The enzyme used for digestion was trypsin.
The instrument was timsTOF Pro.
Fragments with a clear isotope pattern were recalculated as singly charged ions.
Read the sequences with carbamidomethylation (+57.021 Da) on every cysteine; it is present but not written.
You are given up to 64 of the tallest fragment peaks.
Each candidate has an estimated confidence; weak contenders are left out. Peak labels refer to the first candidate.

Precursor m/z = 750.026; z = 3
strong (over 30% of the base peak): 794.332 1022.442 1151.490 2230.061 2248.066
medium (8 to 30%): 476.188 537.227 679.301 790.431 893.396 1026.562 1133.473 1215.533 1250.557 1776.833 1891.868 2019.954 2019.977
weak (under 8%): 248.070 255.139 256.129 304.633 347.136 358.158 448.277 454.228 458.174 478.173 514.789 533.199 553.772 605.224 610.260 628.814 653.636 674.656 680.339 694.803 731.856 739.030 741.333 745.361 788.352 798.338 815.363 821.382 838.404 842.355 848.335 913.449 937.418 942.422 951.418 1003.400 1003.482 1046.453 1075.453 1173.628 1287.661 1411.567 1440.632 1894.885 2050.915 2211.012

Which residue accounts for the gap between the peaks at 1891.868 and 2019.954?
Measured gap 128.086 versus residue mass 128.095: a match to lysine (K).

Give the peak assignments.
448.28 = y4, 790.43 = y7, 1026.56 = y9, 1173.63 = y10, 838.40 = y14 2+, 1776.83 = y15, 1891.87 = y16, 2019.95 = y17, 1075.45 = b9, 951.42 = b16 2+, 454.23 = b4-H2O, 1440.63 = b12-H2O, 842.36 = b14-H2O 2+, 2248.07 = prec

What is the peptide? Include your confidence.
EVKDTEEEDFHVDQVTTVK - secure, 99%

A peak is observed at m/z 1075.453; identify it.
The signal at m/z 1075.453 is annotated b9: the first 9 residues (EVKDTEEED), charge 1+.

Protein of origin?
Alpha-1-antitrypsin (SERPINA1, P01009), residues 223 to 241.